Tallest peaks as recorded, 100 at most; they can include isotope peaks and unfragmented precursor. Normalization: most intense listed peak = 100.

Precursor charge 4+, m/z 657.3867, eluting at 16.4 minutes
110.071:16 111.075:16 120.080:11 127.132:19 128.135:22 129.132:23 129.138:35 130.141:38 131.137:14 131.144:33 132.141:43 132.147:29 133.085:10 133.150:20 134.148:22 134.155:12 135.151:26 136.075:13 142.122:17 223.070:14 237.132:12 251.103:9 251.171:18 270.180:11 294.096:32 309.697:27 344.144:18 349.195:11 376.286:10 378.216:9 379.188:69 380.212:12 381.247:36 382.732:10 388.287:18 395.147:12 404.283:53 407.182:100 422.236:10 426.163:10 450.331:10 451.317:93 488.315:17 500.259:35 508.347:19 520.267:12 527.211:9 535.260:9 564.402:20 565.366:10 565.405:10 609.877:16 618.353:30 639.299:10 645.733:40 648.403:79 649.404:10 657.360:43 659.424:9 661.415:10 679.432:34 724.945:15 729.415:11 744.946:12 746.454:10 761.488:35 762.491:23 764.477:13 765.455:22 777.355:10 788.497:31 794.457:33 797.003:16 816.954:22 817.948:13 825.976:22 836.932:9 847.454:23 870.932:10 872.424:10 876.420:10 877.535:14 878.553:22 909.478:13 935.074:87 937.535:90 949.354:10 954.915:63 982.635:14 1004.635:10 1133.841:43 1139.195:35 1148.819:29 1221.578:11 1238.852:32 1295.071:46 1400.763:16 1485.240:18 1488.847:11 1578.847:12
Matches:
#1 [+304.2071]-VPFILTYDFIHVIQQGK[+304.2071] (confidence 99%)
Mods: a TMTpro tag on the N-terminus and a TMTpro tag on K17
Formula: C114[13C]14H198N24[15N]4O30
Monoisotopic mass: 2625.5180 Da
Explained intensity: 34%
Protein: Phosphatidylinositol 4,5-bisphosphate 3-kinase catalytic subunit beta isoform (PIK3CB, P42338)
Protein positions: 956-972
Taxon: Homo sapiens
Measured neutral mass: 2625.518 Da
Peak identities: 451.317 [y1], 508.347 [y2], 382.732 [y4^2], 877.535 [y5], 1488.847 [y10], 404.283 [b1], 648.403 [b3], 761.488 [b4], 1400.763 [b9], 825.976 [b11^2], 816.954 [b11-H2O^2], 376.286 [a1], 426.163 [int(YDF)], 527.211 [int(TYDF)], 110.071 [imm H], 120.080 [imm F], 136.075 [imm Y], 127.132 [reporter], 128.135 [reporter], 129.132 [reporter], 129.138 [reporter], 130.141 [reporter], 131.137 [reporter], 131.144 [reporter], 132.141 [reporter], 132.147 [reporter], 133.150 [reporter], 134.148 [reporter], 134.155 [reporter], 135.151 [reporter], 649.404 [b3 M+1], 762.491 [b4 M+1]

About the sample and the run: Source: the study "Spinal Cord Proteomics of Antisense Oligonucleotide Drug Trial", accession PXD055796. Derived from Homo sapiens. Sample conditions: run type: fraction series; material: spinal cord tissue; extract: high-pH reversed-phase peptide fraction; fraction: 57. Proteolysis: trypsin. Precursors were fragmented using HCD; instrument: Orbitrap Astral.